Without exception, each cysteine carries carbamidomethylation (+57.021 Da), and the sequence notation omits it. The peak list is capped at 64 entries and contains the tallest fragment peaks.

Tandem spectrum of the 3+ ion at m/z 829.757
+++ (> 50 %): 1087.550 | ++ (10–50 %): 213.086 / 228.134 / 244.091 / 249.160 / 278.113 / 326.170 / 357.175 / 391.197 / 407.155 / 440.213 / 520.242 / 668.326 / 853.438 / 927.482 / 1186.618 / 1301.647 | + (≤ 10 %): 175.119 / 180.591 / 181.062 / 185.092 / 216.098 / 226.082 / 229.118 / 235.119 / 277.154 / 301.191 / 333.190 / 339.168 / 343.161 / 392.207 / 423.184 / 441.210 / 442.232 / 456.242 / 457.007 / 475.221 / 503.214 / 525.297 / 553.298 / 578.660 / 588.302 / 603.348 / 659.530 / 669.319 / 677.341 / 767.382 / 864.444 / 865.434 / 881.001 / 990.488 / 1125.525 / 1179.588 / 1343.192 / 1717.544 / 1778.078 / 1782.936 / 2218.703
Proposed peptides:
1) IYNEIPDINLDVPHSYSVLER picked at isotope +1: 90%
Molecular formula: C112H172N28O36
Calculated monoisotopic mass: 2485.2489 Da
Bonds covered: 11 of 20
Protein: Programmed cell death protein 4 (PDCD4, Q53EL6)
Position in protein: 408-428
Species: Homo sapiens
What each peak is: 175.119 y1+; 185.092 internal PD-CO; 213.086 internal PD; 216.098 internal NE-CO; 226.082 internal NE-H2O; 228.134 internal IN; 229.118 internal DI; 235.119 internal PH; 244.091 internal NE; 249.160 a2+; 277.154 b2+; 278.113 internal YN; 326.170 internal IPD; 339.168 internal NEI-H2O; 343.161 internal DIN; 357.175 internal NEI; 391.197 b3+; 407.155 internal YNE; 440.213 internal PDIN; 442.232 internal NLDV; 456.242 internal DINL; 503.214 b4-NH3+; 520.242 b4+; 553.298 internal PDINL; 603.348 y5+; 668.326 internal PDINLD; 853.438 y7+; 927.482 y16++; 990.488 y8+; 1087.550 y9+; 1186.618 y10+; 1301.647 y11+

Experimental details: The biological source of the sample is Homo sapiens. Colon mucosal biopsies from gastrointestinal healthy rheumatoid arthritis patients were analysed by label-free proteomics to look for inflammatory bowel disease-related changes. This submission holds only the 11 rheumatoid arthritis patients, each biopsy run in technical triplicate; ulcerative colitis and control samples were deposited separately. Conditions of this sample: material: colon mucosa biopsy; clinical group: rheumatoid arthritis, gastrointestinal healthy; method: label-free LC-MS/MS, Q Exactive Plus, positive DDA. The peptides result from digestion with trypsin. The spectra were recorded with HCD fragmentation.